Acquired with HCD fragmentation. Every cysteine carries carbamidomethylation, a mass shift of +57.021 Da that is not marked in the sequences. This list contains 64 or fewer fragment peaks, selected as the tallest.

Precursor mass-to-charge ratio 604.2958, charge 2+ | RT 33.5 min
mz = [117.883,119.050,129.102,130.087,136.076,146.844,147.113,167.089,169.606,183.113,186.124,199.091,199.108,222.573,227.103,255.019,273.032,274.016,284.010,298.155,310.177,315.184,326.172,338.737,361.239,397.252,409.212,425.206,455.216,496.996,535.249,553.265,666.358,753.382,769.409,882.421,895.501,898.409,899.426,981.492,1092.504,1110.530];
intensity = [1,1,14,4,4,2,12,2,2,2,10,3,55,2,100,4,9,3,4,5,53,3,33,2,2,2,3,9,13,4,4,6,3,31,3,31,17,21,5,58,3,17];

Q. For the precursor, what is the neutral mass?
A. Applying (m/z − 1.00728) × 2 yields 1206.577 Da.

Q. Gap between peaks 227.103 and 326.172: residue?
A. Here the gap is 99.069, a match for valine (V) with its residue mass of 99.068.

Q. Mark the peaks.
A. 147.113 y1, 310.177 y2, 425.206 y3, 553.265 y4, 753.382 y6, 882.421 y7, 981.492 y8, 1110.530 y9, 227.103 b2, 326.172 b3, 455.216 b4, 898.409 b8, 129.102 y1-18, 130.087 y1-17, 535.249 y4-18, 199.108 a2, 136.076 Imm-Y

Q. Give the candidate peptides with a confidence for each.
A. {"PEVESLQDYK": 0.99}

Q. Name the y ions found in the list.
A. y1, y2, y3, y4, y6, y7, y8 and y9.